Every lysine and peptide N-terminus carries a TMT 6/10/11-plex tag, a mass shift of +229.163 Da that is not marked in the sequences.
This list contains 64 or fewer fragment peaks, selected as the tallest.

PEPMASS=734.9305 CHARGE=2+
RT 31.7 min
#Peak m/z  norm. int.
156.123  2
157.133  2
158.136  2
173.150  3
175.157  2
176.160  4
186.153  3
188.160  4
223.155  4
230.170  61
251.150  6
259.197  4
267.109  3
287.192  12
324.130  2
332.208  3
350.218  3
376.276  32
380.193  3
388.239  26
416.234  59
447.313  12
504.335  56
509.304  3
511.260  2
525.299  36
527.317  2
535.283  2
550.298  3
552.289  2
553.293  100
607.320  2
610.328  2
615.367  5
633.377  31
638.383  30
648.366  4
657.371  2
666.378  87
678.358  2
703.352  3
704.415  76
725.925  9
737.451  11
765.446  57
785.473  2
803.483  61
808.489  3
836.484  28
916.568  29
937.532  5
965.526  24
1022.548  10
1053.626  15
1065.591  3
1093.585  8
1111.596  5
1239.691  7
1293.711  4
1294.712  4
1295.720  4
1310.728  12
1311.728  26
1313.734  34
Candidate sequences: {"GEHLVAEGAK": 0.99}
Molecular formula: C59[13C]8H111N15[15N]2O19 | Share of listed intensity explained: 86% | Bond coverage: 9 of 9 | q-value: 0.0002 | Source protein: Probable prefoldin subunit 2 (Pfdn2, Q9VTE5) | Stretches of unproven order: none
Ion assignments: 553.293 b3; 666.378 b4; 704.415 y5; 230.170 cleaved tag; 803.483 y6; 416.234 b2; 765.446 b5; 504.335 y3; 525.299 a3; 376.276 y1; 633.377 y4; 638.383 a4; 916.568 y7; 836.484 b6; 388.239 a2; 965.526 b7; 1053.626 y8; 447.313 y2; 287.192 b1; 737.451 a5; 1022.548 b8; 725.925 prec-H2O^2; 1093.585 b9; 251.150 internal-HL; 615.367 y4-H2O; 937.532 a7; 223.155 internal-HL-CO; 259.197 a1; 648.366 b4-H2O; 1065.591 a9; 380.193 internal-EHL; 808.489 a6; 267.109 internal-EH; 350.218 internal-HLV; 535.283 b3-H2O; 527.317 y8^2; 785.473 y6-H2O

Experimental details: The material is from Drosophila melanogaster. The sample: run type: fraction series; strain: w1118; material: thorax (skeletal muscle), male; mixed conditions: age 1 week and 8 weeks; fraction: 9. The digest was prepared with trypsin. Peptides were fragmented with HCD and the spectra were recorded on Orbitrap Fusion.